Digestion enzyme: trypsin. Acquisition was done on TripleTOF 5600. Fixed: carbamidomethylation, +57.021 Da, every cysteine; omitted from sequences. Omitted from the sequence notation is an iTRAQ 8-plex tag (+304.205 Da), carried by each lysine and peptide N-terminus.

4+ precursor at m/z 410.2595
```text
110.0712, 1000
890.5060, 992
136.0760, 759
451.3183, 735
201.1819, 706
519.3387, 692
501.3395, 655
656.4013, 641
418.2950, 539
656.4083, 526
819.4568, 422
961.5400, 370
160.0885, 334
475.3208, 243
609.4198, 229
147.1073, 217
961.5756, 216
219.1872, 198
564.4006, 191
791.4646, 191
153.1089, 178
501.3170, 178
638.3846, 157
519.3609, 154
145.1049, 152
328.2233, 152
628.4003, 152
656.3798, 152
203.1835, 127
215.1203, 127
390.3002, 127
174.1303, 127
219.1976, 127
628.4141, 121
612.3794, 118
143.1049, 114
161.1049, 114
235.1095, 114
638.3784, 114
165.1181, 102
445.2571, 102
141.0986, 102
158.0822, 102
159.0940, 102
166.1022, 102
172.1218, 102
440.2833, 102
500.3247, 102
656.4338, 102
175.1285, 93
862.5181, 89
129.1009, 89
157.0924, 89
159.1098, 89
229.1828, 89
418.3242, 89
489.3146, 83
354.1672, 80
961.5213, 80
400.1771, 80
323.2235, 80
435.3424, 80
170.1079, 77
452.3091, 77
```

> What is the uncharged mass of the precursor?
By the relation M = (m/z − 1.00728) × 4, M is 1637.009 Da.

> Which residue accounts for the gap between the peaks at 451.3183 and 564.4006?
The interval measures 113.0823 and matches leucine or isoleucine (L/I), residue mass 113.0841.

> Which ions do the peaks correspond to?
y1 (451.3183), y2 (564.4006), b1 (418.2950), b2 (519.3387), b3 (656.4013), b4 (819.4568), b5 (890.5060), b6 (961.5400), b2-H2O (501.3395), b3-H2O (638.3846), a1 (390.3002), a3 (628.4141), a4 (791.4646), Imm-H (110.0712), Imm-Y (136.0760)

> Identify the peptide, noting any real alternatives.
LTHYAALLK
P(correct): 0.99
Runners-up: none

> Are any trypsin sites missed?
No, none.

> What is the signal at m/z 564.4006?
Identity of m/z 564.4006: y2 - the last 2 residues (LK), charge 1+.

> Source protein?
Prolactin-2C3 (Prl2c3, P04768), residues 103 to 111.